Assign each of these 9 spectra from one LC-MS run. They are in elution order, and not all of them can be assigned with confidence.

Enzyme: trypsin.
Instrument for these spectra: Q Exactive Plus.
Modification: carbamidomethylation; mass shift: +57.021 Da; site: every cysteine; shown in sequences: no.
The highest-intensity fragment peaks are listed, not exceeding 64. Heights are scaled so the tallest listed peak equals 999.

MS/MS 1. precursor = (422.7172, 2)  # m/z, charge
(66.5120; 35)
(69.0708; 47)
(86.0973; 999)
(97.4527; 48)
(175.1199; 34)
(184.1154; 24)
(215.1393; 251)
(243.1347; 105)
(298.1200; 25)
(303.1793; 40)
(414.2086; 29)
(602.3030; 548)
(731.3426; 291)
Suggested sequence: IEGNQGAR
Certainty: moderate, 75%
Measured neutral mass: 843.420 Da
Peaks accounted for: 86.0973 [Imm-L/I], 175.1199 [y1], 215.1393 [a2], 243.1347 [b2], 303.1793 [y3], 414.2086 [p-NH3^2], 602.3030 [y6], 731.3426 [y7]

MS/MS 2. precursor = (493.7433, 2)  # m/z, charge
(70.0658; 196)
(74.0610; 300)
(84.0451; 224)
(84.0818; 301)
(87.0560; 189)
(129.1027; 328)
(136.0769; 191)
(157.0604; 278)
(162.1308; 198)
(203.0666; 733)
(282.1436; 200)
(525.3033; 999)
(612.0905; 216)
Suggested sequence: SDASTPPSPK
Certainty: low, 60%
Measured neutral mass: 985.472 Da
Peaks accounted for: 70.0658 [Imm-P], 74.0610 [Imm-T], 84.0818 [Imm-K-NH3], 129.1027 [y1-H2O], 203.0666 [b2], 282.1436 [int PPS], 525.3033 [y5]

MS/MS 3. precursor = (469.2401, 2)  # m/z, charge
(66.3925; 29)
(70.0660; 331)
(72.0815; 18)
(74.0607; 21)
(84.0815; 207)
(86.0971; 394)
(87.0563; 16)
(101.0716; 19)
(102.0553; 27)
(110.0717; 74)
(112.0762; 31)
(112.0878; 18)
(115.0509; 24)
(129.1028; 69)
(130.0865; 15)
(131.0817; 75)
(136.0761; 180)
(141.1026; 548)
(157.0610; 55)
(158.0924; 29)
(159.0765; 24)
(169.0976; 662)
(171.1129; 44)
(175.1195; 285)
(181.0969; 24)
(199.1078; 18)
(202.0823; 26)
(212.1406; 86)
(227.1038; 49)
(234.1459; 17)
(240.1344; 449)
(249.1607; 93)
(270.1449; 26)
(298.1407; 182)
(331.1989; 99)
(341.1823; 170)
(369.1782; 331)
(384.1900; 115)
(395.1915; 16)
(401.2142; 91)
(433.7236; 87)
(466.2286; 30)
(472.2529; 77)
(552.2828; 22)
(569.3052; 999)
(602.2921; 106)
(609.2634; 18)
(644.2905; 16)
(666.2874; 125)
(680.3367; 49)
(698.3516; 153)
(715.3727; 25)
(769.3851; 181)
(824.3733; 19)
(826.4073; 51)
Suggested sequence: APTASSFTR
Certainty: low, 55%
Measured neutral mass: 936.466 Da
Peaks accounted for: 70.0660 [Imm-P], 74.0607 [Imm-T], 112.0878 [Imm-R-NH3], 141.1026 [a2], 158.0924 [y1-NH3], 169.0976 [b2], 175.1195 [y1], 270.1449 [b3], 341.1823 [b4], 433.7236 [y8^2], 769.3851 [y7]

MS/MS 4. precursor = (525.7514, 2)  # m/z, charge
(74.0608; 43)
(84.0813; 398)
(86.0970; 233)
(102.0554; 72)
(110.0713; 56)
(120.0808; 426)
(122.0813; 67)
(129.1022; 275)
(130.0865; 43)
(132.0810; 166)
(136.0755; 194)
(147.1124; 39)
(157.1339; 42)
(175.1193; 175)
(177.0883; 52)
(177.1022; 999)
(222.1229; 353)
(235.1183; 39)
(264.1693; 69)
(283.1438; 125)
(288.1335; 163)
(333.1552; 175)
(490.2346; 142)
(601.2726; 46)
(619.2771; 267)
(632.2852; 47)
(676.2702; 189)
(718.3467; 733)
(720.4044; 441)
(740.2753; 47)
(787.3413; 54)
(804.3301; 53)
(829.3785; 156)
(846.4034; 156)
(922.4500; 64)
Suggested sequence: unassigned
Measured neutral mass: 1049.488 Da

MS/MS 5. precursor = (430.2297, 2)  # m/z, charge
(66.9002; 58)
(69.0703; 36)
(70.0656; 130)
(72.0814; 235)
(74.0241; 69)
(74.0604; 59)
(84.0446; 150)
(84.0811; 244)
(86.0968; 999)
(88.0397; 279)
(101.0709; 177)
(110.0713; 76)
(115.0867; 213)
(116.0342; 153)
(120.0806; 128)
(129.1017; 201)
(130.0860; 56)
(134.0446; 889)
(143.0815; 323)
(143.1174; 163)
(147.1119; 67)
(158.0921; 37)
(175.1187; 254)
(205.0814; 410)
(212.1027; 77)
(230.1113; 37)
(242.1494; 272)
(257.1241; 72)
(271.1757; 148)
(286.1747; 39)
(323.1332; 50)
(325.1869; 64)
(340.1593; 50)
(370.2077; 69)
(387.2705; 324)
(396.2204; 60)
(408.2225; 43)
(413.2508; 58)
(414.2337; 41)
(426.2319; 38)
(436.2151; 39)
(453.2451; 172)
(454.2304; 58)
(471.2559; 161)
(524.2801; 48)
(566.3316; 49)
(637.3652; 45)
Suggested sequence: unidentified
Measured neutral mass: 858.445 Da

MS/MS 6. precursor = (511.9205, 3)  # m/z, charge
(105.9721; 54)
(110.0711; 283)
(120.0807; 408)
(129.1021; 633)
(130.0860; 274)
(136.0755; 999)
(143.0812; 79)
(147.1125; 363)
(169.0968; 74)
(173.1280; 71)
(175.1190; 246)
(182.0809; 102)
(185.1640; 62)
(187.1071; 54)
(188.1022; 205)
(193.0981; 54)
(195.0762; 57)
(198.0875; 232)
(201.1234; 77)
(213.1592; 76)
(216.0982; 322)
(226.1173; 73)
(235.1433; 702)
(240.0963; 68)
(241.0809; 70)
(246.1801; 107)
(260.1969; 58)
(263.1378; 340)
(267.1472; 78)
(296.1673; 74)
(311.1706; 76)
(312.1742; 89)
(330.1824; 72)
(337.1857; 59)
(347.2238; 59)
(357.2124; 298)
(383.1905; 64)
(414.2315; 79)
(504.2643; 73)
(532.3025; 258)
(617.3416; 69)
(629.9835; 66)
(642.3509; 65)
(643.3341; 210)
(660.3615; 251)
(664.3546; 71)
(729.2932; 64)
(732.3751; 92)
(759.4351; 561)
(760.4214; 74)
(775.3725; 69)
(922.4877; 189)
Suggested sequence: none found
Measured neutral mass: 1532.740 Da

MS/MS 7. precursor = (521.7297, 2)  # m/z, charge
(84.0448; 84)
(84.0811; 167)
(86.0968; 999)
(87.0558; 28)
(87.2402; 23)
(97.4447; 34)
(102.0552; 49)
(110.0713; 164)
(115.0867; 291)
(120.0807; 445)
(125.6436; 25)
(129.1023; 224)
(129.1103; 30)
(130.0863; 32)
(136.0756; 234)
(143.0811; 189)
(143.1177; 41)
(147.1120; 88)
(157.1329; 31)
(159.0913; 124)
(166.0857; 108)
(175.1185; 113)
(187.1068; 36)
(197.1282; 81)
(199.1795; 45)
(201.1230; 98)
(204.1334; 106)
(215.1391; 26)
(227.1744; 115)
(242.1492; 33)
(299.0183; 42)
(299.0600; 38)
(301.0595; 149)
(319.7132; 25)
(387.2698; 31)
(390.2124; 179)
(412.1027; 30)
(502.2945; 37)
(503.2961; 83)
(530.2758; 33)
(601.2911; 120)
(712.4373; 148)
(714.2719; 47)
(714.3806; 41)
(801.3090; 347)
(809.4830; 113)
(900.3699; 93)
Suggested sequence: no confident match
Measured neutral mass: 1041.445 Da

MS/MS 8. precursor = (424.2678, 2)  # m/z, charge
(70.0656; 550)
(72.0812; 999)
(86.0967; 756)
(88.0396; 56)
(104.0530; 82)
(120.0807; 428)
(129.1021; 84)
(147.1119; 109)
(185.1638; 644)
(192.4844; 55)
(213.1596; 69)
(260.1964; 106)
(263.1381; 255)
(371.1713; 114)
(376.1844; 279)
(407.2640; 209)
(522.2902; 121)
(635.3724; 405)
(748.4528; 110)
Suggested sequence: VLLDFLK
Certainty: high, 95%
Mods: none; Measured neutral mass: 846.521 Da
Peaks accounted for: 72.0812 [Imm-V], 86.0967 [Imm-L/I], 88.0396 [Imm-D], 120.0807 [Imm-F], 129.1021 [y1-H2O], 147.1119 [y1], 185.1638 [a2], 213.1596 [b2], 260.1964 [y2], 376.1844 [int LDF], 407.2640 [y3], 522.2902 [y4], 635.3724 [y5], 748.4528 [y6]

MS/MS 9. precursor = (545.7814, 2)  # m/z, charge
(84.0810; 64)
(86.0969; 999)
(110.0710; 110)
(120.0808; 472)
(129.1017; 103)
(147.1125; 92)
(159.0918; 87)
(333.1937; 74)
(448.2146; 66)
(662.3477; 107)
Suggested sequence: EWITLDWK
Certainty: high, 85%
Mods: none; Source protein: Tryptophan-rich protein (PBANKA_0623100, A0A509AI62); Protein's organism: Plasmodium berghei; Measured neutral mass: 1089.548 Da
Peaks accounted for: 84.0810 [Imm-K-NH3], 86.0969 [Imm-L/I], 129.1017 [y1-H2O], 147.1125 [y1], 159.0918 [Imm-W], 333.1937 [y2], 448.2146 [y3], 662.3477 [y5]